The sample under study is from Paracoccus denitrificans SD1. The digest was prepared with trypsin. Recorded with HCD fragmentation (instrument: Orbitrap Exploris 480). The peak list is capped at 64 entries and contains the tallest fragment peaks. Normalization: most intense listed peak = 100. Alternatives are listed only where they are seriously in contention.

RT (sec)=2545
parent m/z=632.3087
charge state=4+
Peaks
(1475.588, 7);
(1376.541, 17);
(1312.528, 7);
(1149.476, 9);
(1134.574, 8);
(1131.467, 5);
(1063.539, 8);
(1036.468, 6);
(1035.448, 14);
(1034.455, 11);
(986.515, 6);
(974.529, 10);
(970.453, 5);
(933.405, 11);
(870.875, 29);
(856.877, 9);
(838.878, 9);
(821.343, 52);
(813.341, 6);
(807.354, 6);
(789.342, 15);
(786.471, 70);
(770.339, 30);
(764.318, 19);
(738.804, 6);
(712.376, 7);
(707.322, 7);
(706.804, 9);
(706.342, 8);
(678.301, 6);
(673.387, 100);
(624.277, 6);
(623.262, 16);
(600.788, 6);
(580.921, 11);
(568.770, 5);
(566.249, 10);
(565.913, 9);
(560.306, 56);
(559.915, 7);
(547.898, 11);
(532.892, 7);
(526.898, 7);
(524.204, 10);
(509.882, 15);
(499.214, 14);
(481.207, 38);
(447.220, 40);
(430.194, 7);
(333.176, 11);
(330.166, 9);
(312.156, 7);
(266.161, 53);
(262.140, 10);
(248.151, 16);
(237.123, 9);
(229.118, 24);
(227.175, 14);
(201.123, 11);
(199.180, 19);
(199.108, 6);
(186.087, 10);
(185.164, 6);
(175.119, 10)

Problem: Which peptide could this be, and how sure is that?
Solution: HKPTFTPHM(+15.99)DM(+15.99)GDNVIIINADK
Confidence in the match: 0.85
Other contenders: HKPTYTPHM(+15.99)DMGDNVIIINADK 0.10
Another sequence also explains some of the peaks.

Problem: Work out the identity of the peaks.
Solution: y2 262.140; y3 333.176; y4 447.220; y5 560.306; y6 673.387; y7 786.471; b2 266.161; b6 712.376; b11²⁺ 678.301; b12²⁺ 706.804; b13²⁺ 764.318; b13³⁺ 509.882; b14²⁺ 821.343; b14³⁺ 547.898; b15²⁺ 870.875; b15³⁺ 580.921; y4-NH3 430.194; b2-H2O 248.151; internal NA 186.087; internal PT 199.108; internal II-CO 199.180; internal II 227.175

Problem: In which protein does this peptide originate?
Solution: Large ribosomal subunit protein uL13 (rplM, A1B6A9), residues 40 to 61.

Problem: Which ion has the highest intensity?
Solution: The ion at m/z 673.387 is y6, corresponding to the last 6 residues (IINADK), charge 1+.

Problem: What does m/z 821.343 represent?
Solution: m/z 821.343 = b14²⁺; the first 14 residues (HKPTFTPHMDMGDN), charge 2+.

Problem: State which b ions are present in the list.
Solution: b2, b6, b11, b12, b13, b14 and b15.